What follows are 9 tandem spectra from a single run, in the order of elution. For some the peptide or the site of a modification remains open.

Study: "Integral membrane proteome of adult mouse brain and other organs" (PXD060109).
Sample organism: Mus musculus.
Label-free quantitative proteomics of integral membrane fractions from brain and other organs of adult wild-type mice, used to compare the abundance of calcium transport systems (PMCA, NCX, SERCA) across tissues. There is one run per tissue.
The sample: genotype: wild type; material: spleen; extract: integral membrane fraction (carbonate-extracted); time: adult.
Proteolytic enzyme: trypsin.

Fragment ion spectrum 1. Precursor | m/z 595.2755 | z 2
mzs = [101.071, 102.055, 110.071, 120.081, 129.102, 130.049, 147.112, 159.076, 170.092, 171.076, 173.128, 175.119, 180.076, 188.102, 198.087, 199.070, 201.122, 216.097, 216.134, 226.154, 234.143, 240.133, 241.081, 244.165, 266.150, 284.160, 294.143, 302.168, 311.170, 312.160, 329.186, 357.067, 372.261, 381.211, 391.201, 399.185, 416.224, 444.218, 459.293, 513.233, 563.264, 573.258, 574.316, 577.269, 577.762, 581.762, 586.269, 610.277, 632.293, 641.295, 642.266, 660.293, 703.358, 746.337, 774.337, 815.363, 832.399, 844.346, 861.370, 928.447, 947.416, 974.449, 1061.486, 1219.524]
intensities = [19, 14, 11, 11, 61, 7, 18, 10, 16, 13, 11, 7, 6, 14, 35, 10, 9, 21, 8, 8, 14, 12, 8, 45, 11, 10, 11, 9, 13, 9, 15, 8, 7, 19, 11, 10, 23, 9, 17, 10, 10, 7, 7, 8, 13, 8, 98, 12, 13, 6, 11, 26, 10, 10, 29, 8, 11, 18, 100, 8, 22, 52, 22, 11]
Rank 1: QSISNSES[Formyl]GPR (60%); alternatively QSISNS[Formyl]ESGPR (15%)
Annotated peaks under the best match:
y1: 175.119
y4: 444.218
y5: 573.258
y6: 660.293
y7: 774.337
y9: 974.449
y10: 1061.486
b2: 216.097
b3: 329.186
b7: 746.337
b8: 861.370
b2-H2O: 198.087
b2-NH3: 199.070
b3-H2O: 311.170
b3-NH3: 312.160
b4-NH3: 399.185
b5-NH3: 513.233
b8-NH3: 844.346
a1: 101.071
a2: 188.102
precursor-H2O(2+): 586.269
internal SI-CO: 173.128
internal SI: 201.122
imm(E): 102.055

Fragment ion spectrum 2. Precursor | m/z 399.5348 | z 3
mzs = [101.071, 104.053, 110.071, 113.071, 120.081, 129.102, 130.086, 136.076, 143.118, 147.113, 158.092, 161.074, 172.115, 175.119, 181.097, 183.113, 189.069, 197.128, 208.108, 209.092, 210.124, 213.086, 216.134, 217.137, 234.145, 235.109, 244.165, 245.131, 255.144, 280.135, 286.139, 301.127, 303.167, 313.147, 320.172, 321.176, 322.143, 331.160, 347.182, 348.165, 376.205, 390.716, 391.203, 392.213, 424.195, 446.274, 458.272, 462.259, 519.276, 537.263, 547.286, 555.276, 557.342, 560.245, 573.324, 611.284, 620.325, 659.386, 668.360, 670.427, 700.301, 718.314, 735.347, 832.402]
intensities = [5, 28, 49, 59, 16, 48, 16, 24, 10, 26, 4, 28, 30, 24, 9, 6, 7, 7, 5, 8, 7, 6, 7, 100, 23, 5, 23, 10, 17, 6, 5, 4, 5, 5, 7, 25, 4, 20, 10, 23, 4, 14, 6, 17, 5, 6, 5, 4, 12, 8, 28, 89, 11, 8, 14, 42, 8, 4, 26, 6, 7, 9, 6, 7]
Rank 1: QVHPDTGIS[Formyl]SK (40%); alternatively QVHPDT[Formyl]GISSK (10%)
Annotated peaks under the best match:
y1: 147.113
y2: 234.145
y4: 462.259
y5: 519.276
y6: 620.325
y8: 832.402
b7: 735.347
y1-H2O: 129.102
y1-NH3: 130.086
y2-H2O: 216.134
y3-H2O: 331.160
b2-H2O: 210.124
b3-H2O: 347.182
b3-NH3: 348.165
b5-NH3: 560.245
b5-H2O(2+): 280.135
b7-NH3: 718.314
a1: 101.071
internal GIS[Formyl]: 286.139
imm(H): 110.071

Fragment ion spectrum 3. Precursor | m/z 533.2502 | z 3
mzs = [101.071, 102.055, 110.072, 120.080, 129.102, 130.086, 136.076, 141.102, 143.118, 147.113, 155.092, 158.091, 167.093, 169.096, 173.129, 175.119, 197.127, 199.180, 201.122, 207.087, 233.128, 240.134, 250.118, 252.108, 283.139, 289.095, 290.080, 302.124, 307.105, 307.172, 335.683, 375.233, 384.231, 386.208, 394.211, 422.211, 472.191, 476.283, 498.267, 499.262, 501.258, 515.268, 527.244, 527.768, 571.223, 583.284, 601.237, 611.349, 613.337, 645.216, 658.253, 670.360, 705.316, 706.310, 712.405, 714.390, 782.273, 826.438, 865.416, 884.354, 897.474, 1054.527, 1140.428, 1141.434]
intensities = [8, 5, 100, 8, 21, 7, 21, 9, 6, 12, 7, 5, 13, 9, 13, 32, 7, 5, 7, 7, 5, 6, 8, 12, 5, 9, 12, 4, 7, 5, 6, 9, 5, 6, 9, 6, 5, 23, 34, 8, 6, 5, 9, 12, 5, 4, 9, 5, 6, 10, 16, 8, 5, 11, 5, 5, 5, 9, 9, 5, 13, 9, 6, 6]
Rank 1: HNYEGPE[Carbamidomethyl]THTSLR (50%); alternatively HNYEGPETH[Carbamidomethyl]TSLR (15%); alternatively HNYE[Carbamidomethyl]GPETHTSLR (5%)
Annotated peaks under the best match:
y1: 175.119
y3: 375.233
y4: 476.283
y5: 613.337
y5(2+): 307.172
y6: 714.390
y8(2+): 499.262
y9: 1054.527
y9(2+): 527.768
b2: 252.108
b5: 601.237
b7: 884.354
y1-NH3: 158.091
y10-H2O(2+): 583.284
precursor-H2O(3+): 527.244
internal SL-CO: 173.129
internal SL: 201.122
imm(E): 102.055
imm(H): 110.072
imm(Y): 136.076

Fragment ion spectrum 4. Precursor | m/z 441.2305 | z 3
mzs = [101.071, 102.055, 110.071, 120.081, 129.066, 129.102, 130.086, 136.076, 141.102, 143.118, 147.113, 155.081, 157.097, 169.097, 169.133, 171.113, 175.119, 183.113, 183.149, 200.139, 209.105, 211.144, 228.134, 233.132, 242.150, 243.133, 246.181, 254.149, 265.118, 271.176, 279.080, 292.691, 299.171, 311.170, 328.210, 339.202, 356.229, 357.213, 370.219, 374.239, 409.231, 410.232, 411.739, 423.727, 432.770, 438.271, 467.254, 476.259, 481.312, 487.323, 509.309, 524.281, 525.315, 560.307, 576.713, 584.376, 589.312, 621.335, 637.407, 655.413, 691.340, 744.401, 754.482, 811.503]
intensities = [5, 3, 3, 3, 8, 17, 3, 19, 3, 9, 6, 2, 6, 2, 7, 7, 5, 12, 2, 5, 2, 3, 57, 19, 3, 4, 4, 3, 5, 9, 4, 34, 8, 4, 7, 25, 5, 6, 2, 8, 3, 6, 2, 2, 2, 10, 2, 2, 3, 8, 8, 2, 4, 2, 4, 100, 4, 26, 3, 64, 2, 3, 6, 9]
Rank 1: unassigned

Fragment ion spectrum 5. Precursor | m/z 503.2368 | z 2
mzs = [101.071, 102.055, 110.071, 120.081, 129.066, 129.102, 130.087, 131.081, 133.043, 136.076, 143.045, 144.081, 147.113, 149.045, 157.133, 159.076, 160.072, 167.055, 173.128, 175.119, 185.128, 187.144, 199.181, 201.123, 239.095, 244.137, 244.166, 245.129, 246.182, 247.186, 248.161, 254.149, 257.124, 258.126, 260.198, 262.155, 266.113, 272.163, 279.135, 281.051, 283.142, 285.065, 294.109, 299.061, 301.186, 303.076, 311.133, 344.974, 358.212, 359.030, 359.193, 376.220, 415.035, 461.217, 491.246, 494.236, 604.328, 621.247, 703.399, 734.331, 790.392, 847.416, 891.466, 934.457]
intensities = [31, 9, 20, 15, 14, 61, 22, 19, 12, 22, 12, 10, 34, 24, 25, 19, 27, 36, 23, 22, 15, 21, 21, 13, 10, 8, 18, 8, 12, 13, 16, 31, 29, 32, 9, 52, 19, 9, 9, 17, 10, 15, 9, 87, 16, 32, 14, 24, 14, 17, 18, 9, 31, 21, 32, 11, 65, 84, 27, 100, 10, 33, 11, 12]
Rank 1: [Formyl]-NC[Carbamidomethyl]VLDQTK (90%)
Annotated peaks:
y1: 147.113
y2: 248.161
y3: 376.220
y4: 491.246
y5: 604.328
y6: 703.399
b1: 143.045
b2: 303.076
y1-H2O: 129.102
y1-NH3: 130.087
y3-H2O: 358.212
y3-NH3: 359.193
b2-H2O: 285.065
precursor-H2O(2+): 494.236
imm(Q): 101.071
imm(C(cam)): 133.043

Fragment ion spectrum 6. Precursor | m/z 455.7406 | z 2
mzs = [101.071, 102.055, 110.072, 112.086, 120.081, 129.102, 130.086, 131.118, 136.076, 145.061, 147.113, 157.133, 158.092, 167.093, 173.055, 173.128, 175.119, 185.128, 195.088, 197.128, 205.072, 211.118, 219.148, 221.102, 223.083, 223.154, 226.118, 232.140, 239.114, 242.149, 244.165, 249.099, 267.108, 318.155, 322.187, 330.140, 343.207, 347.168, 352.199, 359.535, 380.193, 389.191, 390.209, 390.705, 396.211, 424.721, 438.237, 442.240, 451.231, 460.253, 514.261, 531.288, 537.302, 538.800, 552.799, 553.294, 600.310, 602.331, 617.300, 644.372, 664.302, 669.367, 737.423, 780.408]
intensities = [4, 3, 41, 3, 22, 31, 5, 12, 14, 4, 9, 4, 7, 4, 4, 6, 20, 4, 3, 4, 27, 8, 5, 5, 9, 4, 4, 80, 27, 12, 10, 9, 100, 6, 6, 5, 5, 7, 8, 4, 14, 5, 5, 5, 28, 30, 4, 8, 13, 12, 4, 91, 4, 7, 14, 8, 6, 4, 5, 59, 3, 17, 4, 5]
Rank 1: [Formyl]-THIALDGR (85%)
Annotated peaks:
y1: 175.119
y2: 232.140
y3: 347.168
y4: 460.253
y5: 531.288
y6: 644.372
b2: 267.108
b3: 380.193
b4: 451.231
b4(2+): 226.118
y1-NH3: 158.092
y3-NH3: 330.140
y4-H2O: 442.240
y5-NH3: 514.261
b2-H2O: 249.099
a1: 102.055
a2: 239.114
a3: 352.199
internal DG-CO: 145.061
internal IA-CO: 157.133
internal DG: 173.055
internal IA: 185.128
internal HIA: 322.187
imm(H): 110.072
imm(R-NH3): 112.086

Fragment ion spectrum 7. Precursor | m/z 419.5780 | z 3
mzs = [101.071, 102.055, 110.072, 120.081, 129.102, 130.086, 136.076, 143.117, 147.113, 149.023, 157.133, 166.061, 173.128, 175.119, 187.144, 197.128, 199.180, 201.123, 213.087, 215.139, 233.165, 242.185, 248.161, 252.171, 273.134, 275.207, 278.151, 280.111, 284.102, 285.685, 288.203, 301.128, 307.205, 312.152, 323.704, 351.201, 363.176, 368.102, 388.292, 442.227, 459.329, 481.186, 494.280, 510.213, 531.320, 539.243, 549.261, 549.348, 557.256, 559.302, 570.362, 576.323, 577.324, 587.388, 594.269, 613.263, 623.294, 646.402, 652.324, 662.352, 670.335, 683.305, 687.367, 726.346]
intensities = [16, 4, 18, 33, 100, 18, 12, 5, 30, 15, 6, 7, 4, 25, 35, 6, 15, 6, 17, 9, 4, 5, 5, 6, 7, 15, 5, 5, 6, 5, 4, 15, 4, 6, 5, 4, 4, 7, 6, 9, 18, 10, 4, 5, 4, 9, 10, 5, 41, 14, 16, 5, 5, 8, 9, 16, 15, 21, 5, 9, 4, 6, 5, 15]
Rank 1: [Formyl]-LKGDDLQAIKK (90%)
Annotated peaks:
y1: 147.113
y2: 275.207
y3: 388.292
y4: 459.329
y5: 587.388
y9(2+): 494.280
b4: 442.227
b5: 557.256
b6: 670.335
y1-H2O: 129.102
y1-NH3: 130.086
y5-NH3: 570.362
y5-NH3(2+): 285.685
b2-H2O: 252.171
b5-H2O: 539.243
b6-H2O: 652.324
a2: 242.185
imm(Q): 101.071

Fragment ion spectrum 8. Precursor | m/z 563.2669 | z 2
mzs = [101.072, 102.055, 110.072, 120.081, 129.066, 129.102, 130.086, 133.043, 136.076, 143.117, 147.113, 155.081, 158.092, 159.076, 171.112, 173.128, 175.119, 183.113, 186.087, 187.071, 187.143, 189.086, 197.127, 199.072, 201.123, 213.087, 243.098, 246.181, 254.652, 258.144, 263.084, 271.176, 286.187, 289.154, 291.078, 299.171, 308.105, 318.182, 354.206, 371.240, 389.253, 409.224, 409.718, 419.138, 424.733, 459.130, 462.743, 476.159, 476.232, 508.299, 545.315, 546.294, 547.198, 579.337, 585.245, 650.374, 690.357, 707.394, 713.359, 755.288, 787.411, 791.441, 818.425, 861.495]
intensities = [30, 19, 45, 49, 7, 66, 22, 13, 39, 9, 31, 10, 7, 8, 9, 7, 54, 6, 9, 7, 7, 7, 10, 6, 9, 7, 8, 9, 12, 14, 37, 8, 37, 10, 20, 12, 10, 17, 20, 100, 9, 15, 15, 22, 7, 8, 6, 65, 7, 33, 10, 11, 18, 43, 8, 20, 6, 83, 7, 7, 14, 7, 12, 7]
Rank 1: C[Pyro-carbamidomethyl]FQGAAHPVR (75%)
Annotated peaks:
y1: 175.119
y3: 371.240
y4: 508.299
y5: 579.337
y6: 650.374
y7: 707.394
b2: 291.078
b3: 419.138
b4: 476.159
b5: 547.198
b7: 755.288
y1-NH3: 158.092
y8-NH3: 818.425
y8-NH3(2+): 409.718
b4-NH3: 459.130
a2: 263.084
internal GA: 129.066
internal QG: 186.087
internal PV: 197.127
imm(Q): 101.072
imm(H): 110.072
imm(F): 120.081

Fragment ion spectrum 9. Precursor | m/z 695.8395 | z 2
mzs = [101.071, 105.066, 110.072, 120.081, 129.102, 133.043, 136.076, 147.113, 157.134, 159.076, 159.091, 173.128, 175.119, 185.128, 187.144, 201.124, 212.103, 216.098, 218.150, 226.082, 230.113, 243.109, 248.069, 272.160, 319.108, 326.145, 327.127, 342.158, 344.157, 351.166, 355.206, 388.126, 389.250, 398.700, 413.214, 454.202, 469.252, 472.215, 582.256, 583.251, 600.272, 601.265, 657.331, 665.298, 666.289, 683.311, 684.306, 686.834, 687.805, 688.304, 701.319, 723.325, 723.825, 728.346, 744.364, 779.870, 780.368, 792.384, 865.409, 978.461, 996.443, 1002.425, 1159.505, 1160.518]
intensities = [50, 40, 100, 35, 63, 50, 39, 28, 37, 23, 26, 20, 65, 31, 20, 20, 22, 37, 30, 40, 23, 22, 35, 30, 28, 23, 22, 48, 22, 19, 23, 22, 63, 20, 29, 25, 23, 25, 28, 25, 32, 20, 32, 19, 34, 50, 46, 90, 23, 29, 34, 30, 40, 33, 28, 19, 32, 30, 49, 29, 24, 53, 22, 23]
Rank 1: [Formyl]-IRDWGSGSDTLR (30%)
Annotated peaks:
y1: 175.119
y3: 389.250
y8: 792.384
y9: 978.461
b3: 413.214
b9: 1002.425
b11-NH3(2+): 600.272
precursor-H2O(2+): 686.834
imm(W): 159.091